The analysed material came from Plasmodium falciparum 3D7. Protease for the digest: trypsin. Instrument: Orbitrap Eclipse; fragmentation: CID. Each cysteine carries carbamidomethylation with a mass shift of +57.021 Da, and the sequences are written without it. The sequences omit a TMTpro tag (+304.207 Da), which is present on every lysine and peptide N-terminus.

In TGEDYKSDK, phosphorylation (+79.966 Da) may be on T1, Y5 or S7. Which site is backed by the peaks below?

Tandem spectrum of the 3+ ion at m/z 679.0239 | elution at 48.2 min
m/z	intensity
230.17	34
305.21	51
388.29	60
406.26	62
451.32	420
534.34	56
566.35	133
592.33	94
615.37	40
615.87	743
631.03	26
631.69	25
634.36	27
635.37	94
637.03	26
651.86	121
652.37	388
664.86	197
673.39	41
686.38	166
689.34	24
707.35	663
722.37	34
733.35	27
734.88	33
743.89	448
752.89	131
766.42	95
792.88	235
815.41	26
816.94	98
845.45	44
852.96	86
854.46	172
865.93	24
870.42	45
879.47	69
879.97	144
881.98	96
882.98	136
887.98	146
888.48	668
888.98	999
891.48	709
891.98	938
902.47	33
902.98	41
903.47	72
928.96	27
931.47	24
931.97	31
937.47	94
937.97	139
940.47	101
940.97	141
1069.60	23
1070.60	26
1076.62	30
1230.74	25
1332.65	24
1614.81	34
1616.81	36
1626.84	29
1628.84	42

Modification at S7 explains b_6(2+) at 651.86, y_3 at 733.35 and b_5 at 870.42; modification at Y5 does not. It is S7, and not T1, that fits b_6(2+) at 651.86, y_5(2+) at 664.86 and b_4 at 707.35. It sits on S7: TGEDYKS[Phospho]DK.

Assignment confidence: 99%
Interpreted peaks: 305.21 (cleaved tag), 406.26 (b_1), 451.32 (y_1), 534.34 (y_4-H3PO4(2+)), 566.35 (y_2), 592.33 (b_3), 615.87 (y_5-H3PO4(2+)), 635.37 (y_3-H3PO4), 651.86 (b_6(2+)), 664.86 (y_5(2+)), 673.39 (y_6-H3PO4(2+)), 686.38 (b_7-H3PO4(2+)), 689.34 (b_4-H2O), 707.35 (b_4), 722.37 (y_6(2+)), 733.35 (y_3), 743.89 (b_8-H3PO4(2+)), 766.42 (y_8-H3PO4(2+)), 792.88 (b_8(2+)), 815.41 (y_8(2+)), 870.42 (b_5), 1230.74 (y_5-H3PO4)